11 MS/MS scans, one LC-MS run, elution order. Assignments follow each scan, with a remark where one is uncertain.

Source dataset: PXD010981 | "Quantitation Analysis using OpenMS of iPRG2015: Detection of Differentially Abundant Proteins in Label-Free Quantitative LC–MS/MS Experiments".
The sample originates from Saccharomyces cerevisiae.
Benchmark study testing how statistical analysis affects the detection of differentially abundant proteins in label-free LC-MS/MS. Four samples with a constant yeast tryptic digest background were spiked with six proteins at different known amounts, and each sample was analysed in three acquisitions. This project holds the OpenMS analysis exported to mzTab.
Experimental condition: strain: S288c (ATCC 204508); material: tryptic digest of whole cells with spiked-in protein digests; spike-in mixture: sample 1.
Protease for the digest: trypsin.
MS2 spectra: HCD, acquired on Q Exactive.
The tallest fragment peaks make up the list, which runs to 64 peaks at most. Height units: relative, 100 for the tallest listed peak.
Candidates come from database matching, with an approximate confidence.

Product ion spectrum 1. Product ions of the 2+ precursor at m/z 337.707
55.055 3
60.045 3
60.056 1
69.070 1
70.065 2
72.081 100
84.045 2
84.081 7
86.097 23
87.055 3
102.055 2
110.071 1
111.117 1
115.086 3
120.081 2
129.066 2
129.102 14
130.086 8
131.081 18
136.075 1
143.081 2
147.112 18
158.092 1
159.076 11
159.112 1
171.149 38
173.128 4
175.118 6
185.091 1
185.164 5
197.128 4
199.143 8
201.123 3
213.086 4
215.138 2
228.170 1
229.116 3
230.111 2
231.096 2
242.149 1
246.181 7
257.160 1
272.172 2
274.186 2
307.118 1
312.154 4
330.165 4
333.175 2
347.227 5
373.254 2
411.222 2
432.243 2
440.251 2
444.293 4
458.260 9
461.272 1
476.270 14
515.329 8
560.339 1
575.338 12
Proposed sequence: unidentified

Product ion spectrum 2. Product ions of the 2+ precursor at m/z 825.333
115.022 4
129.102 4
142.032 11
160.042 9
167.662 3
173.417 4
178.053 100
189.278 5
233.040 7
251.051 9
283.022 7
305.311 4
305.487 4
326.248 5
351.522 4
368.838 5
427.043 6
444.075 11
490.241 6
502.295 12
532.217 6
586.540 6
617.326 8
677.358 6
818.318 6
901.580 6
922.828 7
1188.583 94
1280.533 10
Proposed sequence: no confident match

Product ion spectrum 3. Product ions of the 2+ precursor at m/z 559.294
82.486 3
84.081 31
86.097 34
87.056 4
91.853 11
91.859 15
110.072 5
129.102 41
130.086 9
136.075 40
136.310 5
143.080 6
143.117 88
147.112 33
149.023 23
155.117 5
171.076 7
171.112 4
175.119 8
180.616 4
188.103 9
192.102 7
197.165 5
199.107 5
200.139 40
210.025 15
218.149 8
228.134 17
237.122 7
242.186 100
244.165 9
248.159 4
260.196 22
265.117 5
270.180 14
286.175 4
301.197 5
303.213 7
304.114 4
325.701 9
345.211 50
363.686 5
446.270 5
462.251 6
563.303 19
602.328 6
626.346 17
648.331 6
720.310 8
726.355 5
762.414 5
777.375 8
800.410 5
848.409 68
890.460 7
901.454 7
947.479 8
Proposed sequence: no peptide assigned

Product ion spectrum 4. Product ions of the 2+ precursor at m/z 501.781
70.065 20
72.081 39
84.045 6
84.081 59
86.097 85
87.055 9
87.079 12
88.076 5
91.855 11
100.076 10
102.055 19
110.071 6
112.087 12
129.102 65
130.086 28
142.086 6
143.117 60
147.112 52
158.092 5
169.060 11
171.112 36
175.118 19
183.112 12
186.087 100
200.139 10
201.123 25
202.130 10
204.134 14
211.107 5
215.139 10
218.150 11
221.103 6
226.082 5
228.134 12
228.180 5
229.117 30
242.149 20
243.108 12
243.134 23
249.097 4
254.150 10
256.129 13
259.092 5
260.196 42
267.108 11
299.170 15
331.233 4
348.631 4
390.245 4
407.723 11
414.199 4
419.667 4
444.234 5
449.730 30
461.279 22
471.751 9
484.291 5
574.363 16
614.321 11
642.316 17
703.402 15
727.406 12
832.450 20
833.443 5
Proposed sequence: AVEEIASRK, strong, 95%
Fragment matches: 147.112: y1; 390.245: y3; 461.279: y4; 574.363: y5; 703.402: y6; 832.450: y7; 171.112: b2; 129.102: y1-H2O; 130.086: y1-NH3; 407.723: y7-H2O²⁺; 143.117: a2; 72.081: immonium V; 84.045: immonium E-H2O; 84.081: immonium K-NH3; 86.097: immonium L/I; 102.055: immonium E; 112.087: immonium R-NH3

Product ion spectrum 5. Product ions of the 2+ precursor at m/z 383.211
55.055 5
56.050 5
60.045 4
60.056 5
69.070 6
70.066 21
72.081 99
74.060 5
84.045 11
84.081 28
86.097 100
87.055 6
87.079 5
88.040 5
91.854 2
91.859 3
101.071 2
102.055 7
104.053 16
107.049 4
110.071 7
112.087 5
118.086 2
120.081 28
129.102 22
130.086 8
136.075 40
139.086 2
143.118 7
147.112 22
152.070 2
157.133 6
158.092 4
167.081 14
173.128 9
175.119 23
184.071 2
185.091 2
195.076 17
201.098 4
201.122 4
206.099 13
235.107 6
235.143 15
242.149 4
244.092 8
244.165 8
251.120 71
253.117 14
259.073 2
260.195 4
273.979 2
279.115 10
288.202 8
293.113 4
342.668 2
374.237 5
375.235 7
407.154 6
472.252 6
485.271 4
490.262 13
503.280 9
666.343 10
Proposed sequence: unassigned

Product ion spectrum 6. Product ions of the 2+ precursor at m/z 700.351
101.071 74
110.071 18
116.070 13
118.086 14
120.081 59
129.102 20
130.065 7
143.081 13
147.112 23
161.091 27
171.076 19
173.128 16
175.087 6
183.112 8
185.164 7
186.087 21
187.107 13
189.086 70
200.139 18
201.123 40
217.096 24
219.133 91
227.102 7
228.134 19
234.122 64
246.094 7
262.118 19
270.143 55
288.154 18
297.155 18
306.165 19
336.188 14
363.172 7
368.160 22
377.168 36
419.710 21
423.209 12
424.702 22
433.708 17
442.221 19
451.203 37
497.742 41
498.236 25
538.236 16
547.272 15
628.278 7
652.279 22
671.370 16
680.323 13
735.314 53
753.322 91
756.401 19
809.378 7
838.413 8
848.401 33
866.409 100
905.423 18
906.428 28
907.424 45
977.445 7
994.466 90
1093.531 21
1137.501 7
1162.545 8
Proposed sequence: not identified

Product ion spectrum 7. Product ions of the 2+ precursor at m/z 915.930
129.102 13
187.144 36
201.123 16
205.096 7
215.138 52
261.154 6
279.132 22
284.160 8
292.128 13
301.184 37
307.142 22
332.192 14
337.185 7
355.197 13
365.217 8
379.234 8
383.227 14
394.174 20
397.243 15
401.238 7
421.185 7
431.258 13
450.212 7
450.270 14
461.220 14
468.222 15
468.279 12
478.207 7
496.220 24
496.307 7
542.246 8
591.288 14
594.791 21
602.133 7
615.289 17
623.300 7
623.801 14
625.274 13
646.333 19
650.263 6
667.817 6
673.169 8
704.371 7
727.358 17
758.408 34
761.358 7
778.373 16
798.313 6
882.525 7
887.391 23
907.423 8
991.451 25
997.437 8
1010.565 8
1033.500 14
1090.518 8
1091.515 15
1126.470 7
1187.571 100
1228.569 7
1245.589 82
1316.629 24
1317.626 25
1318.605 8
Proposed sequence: no confident match

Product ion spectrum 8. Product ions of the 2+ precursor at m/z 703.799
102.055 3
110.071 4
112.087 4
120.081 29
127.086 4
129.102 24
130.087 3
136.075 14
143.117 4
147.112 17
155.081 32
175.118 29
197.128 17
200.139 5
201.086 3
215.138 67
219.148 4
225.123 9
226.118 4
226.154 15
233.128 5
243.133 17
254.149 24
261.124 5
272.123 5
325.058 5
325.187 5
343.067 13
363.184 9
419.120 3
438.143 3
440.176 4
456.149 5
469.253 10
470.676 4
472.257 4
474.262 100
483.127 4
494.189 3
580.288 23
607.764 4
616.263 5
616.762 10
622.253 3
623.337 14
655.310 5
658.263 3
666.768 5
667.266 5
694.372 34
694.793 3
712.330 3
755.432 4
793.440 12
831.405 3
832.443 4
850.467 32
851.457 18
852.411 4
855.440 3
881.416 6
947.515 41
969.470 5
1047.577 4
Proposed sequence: not identified

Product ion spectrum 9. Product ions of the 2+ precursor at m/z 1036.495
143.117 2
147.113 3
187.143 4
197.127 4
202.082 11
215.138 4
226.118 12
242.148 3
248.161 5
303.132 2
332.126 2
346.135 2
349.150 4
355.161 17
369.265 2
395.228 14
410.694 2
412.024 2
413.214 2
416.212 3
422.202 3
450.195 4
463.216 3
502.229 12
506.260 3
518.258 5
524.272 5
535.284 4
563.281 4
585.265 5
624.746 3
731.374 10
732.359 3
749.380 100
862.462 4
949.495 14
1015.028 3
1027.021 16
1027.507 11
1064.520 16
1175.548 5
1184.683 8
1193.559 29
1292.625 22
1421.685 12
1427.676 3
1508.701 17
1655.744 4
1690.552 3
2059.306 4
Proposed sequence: unknown

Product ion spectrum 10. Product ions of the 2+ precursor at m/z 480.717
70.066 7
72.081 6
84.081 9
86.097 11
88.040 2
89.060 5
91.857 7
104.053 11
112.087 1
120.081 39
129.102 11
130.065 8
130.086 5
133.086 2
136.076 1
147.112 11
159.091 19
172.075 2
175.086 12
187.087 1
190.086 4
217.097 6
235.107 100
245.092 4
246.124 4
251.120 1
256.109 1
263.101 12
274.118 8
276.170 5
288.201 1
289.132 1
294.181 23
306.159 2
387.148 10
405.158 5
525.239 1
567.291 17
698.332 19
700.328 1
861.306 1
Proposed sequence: unidentified

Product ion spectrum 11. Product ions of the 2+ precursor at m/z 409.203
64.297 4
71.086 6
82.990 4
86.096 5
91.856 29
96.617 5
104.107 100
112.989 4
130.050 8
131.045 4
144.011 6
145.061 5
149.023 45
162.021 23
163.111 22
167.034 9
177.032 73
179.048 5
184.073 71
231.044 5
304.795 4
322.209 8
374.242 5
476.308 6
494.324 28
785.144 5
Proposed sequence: no confident match